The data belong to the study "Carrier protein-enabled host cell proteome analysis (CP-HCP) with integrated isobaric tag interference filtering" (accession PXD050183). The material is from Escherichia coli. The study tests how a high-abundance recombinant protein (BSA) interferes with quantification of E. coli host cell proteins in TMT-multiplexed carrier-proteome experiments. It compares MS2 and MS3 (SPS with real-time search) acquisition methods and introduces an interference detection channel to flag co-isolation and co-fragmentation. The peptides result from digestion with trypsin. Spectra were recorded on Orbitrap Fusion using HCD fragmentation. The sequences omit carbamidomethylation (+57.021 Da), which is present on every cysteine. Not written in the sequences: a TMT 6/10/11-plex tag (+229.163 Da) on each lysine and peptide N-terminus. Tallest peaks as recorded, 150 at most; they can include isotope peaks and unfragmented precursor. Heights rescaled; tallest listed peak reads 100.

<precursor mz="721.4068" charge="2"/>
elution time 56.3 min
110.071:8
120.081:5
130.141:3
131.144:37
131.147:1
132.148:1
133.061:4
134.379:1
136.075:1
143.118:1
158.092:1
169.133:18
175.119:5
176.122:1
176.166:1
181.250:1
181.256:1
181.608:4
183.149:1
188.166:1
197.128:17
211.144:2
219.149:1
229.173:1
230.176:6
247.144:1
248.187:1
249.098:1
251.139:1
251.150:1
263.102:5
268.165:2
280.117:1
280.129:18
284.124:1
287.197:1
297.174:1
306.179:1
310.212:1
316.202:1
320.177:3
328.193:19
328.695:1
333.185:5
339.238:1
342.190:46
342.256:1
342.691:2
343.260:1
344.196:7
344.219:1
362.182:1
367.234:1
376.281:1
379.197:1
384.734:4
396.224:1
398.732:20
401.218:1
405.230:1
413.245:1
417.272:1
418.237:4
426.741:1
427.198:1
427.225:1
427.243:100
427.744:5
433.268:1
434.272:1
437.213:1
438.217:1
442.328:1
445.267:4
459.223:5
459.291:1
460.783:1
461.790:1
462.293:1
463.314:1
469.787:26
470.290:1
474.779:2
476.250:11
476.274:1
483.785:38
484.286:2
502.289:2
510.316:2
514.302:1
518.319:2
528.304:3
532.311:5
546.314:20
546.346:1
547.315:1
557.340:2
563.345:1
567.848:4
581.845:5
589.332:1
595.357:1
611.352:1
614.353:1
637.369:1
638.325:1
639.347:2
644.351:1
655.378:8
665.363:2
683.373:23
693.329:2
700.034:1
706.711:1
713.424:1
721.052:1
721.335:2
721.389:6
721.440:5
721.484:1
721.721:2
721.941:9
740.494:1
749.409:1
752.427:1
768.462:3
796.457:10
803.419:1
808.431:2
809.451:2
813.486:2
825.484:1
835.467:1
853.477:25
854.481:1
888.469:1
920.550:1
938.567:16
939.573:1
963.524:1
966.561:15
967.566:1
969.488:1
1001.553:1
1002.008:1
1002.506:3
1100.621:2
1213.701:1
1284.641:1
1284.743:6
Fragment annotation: 427.243: b7^2+, 483.785: b8^2+, 131.144: tag reporter, 853.477: b7, 683.373: b5, 398.732: b6^2+, 546.314: b4, 280.129: y2, 169.133: int(PV-CO), 197.128: int(PV), 938.567: a8, 966.561: b8, 476.250: y4, 796.457: b6, 655.378: b11^2+, 110.071: imm. H, 344.196: int(PVF), 532.311: b9^2+, 459.223: y4-NH3, 120.081: imm. F, 427.744: b7^2+ M+1, 263.102: y2-NH3, 581.845: b10^2+, 418.237: b7-H2O^2+, 133.061: y1, 445.267: b3, 528.304: b4-H2O, 768.462: a6, 130.141: tag reporter, 518.319: a4, 484.286: b8^2+ M+1, 474.779: b8-H2O^2+, 665.363: b5-H2O, 268.165: int(GLP), 211.144: int(LP), 967.566: b8 M+1, 247.144: int(VF), 835.467: b7-H2O, 367.234: int(GLPV), 417.272: a3, 939.573: a8 M+1, 379.197: y3, 854.481: b7 M+1, 132.148: tag reporter M+1, 287.197: b1, 131.147: tag reporter, 825.484: a7, 589.332: y5, 344.219: b2, 219.149: int(VF-CO), 251.150: int(HL), 547.315: b4 M+1, 183.149: int(LP-CO), 310.212: int(LPV)
Hits: {"GGTTHLGLPVFN": 0.99}
Elemental formula: C63[13C]4H105N16[15N]O18; Mass error: +4.3 ppm; Backbone bonds with an ion: 11 of 11; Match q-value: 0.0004; Organism: Escherichia coli; Observed mass: 1440.799 Da; Stretches of unproven order: none